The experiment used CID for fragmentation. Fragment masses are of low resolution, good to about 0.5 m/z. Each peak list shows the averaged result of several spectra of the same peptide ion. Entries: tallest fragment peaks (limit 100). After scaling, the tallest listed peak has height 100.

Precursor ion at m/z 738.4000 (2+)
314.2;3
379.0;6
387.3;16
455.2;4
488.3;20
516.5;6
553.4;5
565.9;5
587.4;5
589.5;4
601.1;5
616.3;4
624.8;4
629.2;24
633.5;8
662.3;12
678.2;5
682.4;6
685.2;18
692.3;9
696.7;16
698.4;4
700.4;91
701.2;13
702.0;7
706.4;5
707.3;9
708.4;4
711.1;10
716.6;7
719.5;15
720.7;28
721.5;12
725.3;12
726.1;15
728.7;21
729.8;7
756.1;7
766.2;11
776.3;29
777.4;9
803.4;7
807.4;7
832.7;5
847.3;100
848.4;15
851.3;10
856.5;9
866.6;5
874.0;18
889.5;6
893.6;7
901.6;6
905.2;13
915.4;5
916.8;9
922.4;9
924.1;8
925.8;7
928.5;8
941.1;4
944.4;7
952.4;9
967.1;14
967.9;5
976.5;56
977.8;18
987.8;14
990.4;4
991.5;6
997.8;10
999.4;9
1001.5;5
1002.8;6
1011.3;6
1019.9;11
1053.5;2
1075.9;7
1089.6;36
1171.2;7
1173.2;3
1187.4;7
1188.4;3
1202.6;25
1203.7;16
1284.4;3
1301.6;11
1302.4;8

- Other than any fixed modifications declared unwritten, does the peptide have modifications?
  Yes, the peptide carries carbamidomethylation on C2.

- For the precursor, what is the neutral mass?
  It is 1474.785 Da, since (m/z − 1.00728) × 2 gives that value.

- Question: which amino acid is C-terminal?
  Arginine, R.

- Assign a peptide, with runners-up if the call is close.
  LC(+57.02)LLEFPDSLIR, confident

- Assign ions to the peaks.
  387.3: b3
488.3: y4
629.2: b5
682.4: y6-H2O
700.4: y6
776.3: b6
777.4: b6 isotope
847.3: y7
848.4: y7 isotope
976.5: y8
1089.6: y9
1202.6: y10
1203.7: y10 isotope
1301.6: b11
1302.4: b11 isotope

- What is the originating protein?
  Probable Rho-GTPase-activating protein 9 (rga9, Q9UUJ3), residues 505 to 516.